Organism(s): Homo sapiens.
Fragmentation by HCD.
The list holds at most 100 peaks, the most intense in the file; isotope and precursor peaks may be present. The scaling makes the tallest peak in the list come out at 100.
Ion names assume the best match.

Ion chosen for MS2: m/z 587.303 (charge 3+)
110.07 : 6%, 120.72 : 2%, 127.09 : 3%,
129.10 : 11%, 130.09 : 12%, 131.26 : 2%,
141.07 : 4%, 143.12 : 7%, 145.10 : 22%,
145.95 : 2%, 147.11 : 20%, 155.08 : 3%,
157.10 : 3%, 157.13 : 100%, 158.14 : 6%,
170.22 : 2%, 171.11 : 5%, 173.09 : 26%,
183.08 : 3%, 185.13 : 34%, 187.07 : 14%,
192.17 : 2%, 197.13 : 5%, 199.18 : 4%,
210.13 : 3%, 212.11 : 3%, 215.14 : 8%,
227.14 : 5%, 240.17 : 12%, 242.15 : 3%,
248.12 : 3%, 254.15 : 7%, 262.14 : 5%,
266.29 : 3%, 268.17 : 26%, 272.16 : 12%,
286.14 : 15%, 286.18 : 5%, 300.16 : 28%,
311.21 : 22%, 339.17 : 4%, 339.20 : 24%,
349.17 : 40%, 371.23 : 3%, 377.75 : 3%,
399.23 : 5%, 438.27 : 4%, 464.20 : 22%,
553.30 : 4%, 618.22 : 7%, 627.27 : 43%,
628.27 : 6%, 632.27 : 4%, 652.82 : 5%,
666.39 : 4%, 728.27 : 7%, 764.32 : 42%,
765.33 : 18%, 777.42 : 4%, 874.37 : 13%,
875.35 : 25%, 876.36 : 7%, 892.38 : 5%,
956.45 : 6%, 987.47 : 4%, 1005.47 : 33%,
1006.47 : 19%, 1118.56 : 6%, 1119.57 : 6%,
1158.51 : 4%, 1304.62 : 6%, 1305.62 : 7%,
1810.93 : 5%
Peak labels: y1 +K = 147.11, y2 +D = 262.14, y3 +S = 349.17, y4 +D = 464.20, y5 +Y = 627.27, y6 +H = 764.32, y7 +Q = 892.38, y8 +I = 1005.47, y9 +I = 1118.56, y11 +GE = 1304.62, y11++ = 652.82, b2 +AL = 185.13, b3 +T = 286.18, y1-H2O = 129.10, y1-NH3 = 130.09, y7-H2O = 874.37, y7-NH3 = 875.35, y8-H2O = 987.47, b3-H2O = 268.17, b4-H2O = 339.20, b5-H2O = 438.27, a2 = 157.13, AV-CO internal = 143.12, TA-CO internal = 145.10, TA-H2O internal = 155.08, VG internal = 157.10, AV internal = 171.11, TA internal = 173.09, GE internal = 187.07, LT-H2O internal = 197.13, LT internal = 215.14, IQ internal = 242.15, TAV-H2O internal = 254.15, TAV internal = 272.16, VGE internal = 286.14, GEI internal = 300.16, VGEI internal = 399.23, imm. H = 110.07, a2 M+1 = 158.14, y5 M+1 = 628.27, y6 M+1 = 765.33, y7-NH3 M+1 = 876.36, y8 M+1 = 1006.47, y9 M+1 = 1119.57, y11 M+1 = 1305.62
Candidate peptides:
1. ALTAVGEIIQHYDSDK (0.99)
Molecular formula: C77H122N20O27
Monoisotopic mass: 1758.8788 Da
Cleavages seen: 12 of 15
Neutral mass: 1758.887 Da
Stretches of unproven order: A1-L2, A4-V5, G6-E7